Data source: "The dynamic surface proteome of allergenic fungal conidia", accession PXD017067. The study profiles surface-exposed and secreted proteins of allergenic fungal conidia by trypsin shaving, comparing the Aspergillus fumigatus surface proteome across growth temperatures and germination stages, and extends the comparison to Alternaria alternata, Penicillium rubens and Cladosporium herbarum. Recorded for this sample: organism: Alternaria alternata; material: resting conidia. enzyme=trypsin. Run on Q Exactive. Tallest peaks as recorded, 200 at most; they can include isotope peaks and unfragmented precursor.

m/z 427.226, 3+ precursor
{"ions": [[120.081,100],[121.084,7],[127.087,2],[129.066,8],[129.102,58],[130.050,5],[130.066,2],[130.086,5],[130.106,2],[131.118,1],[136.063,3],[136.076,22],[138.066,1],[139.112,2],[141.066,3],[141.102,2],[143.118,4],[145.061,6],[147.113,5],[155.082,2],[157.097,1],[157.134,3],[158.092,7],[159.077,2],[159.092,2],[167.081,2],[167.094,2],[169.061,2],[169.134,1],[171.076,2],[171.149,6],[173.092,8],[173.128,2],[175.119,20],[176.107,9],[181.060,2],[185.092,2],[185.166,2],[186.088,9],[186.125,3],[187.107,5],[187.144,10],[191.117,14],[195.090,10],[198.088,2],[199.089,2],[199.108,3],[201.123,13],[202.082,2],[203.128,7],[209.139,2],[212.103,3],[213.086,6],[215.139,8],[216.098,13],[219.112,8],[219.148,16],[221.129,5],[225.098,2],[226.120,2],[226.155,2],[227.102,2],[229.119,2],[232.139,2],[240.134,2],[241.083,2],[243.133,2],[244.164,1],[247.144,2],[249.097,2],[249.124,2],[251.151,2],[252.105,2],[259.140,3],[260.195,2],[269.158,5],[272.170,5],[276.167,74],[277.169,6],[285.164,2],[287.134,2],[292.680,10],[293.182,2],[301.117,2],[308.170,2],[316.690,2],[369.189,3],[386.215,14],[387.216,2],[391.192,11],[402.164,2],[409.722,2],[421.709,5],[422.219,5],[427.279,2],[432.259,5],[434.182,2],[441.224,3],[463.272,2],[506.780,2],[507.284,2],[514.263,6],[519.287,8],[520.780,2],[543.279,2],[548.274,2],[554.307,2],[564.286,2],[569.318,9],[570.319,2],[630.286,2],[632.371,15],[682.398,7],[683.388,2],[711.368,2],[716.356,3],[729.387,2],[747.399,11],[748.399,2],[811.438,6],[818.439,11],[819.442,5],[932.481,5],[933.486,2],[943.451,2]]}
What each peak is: y1 = 175.119, y2 = 276.167, y3 = 391.192, y4 = 519.287, y5 = 632.371, y5++ = 316.690, y6 = 747.399, y7 = 818.439, y7++ = 409.722, y8 = 932.481, b2 = 247.144, y1-NH3 = 158.092, y2-NH3 = 259.140, y6-H2O = 729.387, b6-H2O = 630.286, a2 = 219.148, internal NA = 186.088, internal TN-H2O = 198.088, internal DL-CO = 201.123, internal TN = 216.098, internal FT-CO = 221.129, internal DL = 229.119, internal FT = 249.124, internal TNA = 287.134, internal NAD = 301.117, internal TNAD = 402.164, imm F = 120.081, imm F M+1 = 121.084, y2 M+1 = 277.169, y6 M+1 = 748.399, y7 M+1 = 819.442, y8 M+1 = 933.486
Candidates:
  VFTNADLKDTR, 99%
PTMs: none | Chemical formula: C55H90N16O19 | Theoretical neutral mass: 1278.6568 Da | Bond coverage: 9 of 10 | Stretches of unproven order: V1-F2